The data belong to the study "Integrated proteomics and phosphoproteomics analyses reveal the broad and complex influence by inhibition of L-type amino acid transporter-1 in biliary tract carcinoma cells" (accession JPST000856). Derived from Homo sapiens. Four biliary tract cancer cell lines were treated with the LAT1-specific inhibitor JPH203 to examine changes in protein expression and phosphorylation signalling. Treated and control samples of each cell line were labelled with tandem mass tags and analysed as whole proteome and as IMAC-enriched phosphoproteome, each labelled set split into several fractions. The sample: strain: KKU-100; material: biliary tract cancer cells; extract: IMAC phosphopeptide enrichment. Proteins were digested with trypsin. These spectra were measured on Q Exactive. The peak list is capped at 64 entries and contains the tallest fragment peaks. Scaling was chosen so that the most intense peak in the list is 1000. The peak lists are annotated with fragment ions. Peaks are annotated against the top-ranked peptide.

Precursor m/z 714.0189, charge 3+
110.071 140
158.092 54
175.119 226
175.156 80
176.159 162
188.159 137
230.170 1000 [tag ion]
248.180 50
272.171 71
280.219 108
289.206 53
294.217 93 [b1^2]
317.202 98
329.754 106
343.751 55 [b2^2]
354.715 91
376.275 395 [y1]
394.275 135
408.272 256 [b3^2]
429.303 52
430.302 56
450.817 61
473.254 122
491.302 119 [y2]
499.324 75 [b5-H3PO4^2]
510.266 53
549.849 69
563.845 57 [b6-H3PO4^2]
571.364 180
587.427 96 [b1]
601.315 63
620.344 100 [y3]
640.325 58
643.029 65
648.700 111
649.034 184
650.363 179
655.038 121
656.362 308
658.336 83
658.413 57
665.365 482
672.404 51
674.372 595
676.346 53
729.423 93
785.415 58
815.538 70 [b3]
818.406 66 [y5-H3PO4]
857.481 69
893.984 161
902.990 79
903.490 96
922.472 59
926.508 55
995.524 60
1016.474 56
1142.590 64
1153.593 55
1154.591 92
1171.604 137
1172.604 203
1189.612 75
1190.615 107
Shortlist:
* (tmt)-K(tmt)VELS(ph)ES(ph)EEDK(tmt) | 0.99
Chemical formula: C77[13C]12H151N16[15N]3O36P2; Error: -0.4 ppm; Share of listed intensity explained: 28%; Bonds covered: 6 of 10; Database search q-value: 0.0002; Species: Homo sapiens